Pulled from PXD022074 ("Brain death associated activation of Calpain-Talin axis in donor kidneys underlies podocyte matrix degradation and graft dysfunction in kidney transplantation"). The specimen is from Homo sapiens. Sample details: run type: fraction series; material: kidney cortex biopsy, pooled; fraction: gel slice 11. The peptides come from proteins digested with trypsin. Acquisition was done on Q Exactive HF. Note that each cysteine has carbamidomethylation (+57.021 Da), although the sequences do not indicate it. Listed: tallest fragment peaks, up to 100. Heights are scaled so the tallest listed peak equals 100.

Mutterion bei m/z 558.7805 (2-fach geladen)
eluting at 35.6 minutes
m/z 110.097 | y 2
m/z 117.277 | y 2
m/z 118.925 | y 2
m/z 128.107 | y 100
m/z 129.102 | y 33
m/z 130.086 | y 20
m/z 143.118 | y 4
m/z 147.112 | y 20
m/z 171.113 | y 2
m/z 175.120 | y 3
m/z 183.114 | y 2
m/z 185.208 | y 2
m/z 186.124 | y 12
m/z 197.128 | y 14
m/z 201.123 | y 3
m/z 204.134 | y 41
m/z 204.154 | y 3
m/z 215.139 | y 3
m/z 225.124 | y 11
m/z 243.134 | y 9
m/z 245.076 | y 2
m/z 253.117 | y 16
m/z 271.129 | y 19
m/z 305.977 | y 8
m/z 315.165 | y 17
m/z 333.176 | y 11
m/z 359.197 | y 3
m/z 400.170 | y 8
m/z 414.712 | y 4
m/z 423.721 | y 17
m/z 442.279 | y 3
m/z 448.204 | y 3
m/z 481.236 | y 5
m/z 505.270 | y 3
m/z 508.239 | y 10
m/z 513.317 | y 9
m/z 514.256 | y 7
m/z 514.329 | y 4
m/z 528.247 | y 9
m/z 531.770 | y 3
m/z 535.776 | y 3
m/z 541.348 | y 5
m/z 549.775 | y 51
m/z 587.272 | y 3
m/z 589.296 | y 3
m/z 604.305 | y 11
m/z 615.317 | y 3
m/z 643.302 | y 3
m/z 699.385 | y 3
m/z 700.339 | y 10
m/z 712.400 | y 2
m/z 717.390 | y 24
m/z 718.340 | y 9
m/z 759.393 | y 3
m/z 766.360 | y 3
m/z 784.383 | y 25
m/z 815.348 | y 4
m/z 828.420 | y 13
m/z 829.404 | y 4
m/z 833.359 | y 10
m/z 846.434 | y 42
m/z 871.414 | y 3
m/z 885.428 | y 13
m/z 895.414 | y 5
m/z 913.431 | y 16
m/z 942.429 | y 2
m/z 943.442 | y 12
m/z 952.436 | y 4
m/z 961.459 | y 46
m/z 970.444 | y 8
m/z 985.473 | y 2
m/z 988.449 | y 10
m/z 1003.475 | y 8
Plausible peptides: {"[Acetyl]-LDELRDEGK": 0.85, "none of these": 0.15}
Modifications: acetylation on the N-terminus
Formula: C46H77N13O19
Calculated monoisotopic mass: 1115.5459 Da
Explained intensity: 76%
Bonds covered: 8 of 8
From protein: Albumin (ALB, P02768)
Taxon: Homo sapiens
Order not shown by the fragments: none
Peak annotations: 128.11 a1+; 129.10 y1-H2O+; 130.09 y1-NH3+; 147.11 y1+; 186.12 y2-H2O+; 204.13 y2+; 243.13 a2+; 245.08 internal-DE; 253.12 b2-H2O+; 271.13 b2+; 315.17 y3-H2O+; 333.18 y3+; 359.20 y6++; 400.17 b3+; 414.71 y7-H2O++; 423.72 y7++; 448.20 y4+; 481.24 y8++; 549.78 p-H2O++; 587.27 y5-NH3+; 604.31 y5+; 699.39 y6-H2O+; 717.39 y6+; 784.38 b6+; 828.42 y7-H2O+; 829.40 y7-NH3+; 846.43 y7+; 885.43 a7+; 895.41 b7-H2O+; 913.43 b7+; 943.44 y8-H2O+; 952.44 b8-H2O+; 961.46 y8+; 970.44 b8+